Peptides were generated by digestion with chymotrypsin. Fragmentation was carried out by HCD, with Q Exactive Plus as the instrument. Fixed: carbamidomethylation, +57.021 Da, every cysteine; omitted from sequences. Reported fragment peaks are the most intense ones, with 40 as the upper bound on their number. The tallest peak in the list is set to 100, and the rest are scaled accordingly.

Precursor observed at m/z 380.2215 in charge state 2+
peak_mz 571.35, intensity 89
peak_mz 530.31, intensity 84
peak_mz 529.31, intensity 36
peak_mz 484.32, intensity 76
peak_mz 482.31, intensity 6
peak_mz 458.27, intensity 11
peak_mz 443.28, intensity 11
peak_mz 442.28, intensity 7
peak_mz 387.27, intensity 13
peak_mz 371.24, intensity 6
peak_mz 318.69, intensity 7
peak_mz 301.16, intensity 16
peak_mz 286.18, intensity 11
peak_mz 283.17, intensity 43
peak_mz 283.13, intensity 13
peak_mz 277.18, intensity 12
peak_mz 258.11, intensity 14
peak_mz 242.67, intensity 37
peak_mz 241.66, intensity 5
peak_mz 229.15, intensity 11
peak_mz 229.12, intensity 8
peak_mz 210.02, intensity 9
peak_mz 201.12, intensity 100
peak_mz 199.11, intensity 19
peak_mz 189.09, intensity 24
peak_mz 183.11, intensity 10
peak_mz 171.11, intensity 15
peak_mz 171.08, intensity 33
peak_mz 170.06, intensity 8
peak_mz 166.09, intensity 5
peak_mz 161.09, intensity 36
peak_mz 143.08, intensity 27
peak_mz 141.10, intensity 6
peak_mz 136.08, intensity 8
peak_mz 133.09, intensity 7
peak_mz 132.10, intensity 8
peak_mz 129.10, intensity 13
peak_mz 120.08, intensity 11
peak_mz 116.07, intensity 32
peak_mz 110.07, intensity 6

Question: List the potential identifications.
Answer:
- STSPVRL, fairly confident

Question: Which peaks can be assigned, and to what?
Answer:
- 132.10: y1
- 387.27: y3
- 484.32: y4
- 242.67: y4^2
- 571.35: y5
- 286.18: y5^2
- 189.09: b2
- 277.18: y5-H2O^2
- 171.08: b2-H2O
- 258.11: b3-H2O
- 161.09: a2

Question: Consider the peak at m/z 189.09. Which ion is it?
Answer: m/z 189.09 represents b2, namely the first 2 residues (ST), charge 1+.

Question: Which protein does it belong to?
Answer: Band 4.1-like protein 3 (EPB41L3, Q9Y2J2), residues 760 to 766.